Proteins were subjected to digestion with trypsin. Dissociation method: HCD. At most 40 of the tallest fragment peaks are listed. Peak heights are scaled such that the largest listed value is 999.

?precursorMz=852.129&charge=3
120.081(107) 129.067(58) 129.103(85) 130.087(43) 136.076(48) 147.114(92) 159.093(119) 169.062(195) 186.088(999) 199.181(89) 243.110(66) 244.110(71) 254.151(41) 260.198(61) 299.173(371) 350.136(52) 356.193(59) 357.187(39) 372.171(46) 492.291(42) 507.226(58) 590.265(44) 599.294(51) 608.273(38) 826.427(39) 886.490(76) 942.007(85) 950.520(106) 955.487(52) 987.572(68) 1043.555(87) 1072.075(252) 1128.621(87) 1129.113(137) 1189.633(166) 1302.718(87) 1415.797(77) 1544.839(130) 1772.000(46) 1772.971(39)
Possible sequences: {"GQIIGWQNIELISDRPLETMLK": "very strong, 99%"}
Elemental formula: C114H188N30O34S; Explained intensity: 82%; Bond coverage: 14 of 21; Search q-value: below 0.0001; Precursor neutral mass: 2553.365 Da; Residues whose order the peaks leave open: G1-Q2, N8-I9, S13-D14, R15-E18, T19-M20
Ions assigned: 129.103: y1-H2O | 130.087: y1-NH3 | 147.114: y1 | 159.093: imm(W) | 169.062: b2-NH3 | 186.088: b2 | 243.110: internal-QN | 244.110: internal-GW | 260.198: y2 | 299.173: b3 | 356.193: internal-QNI | 372.171: internal-GWQ | 492.291: y4 | 886.490: y15 2+ | 942.007: y16-NH3 2+ | 950.520: y16 2+ | 987.572: y8 | 1043.555: y17 2+ | 1072.075: y18 2+ | 1128.621: y19 2+ | 1129.113: y19 2+ isotope | 1189.633: y10 | 1302.718: y11 | 1415.797: y12 | 1544.839: y13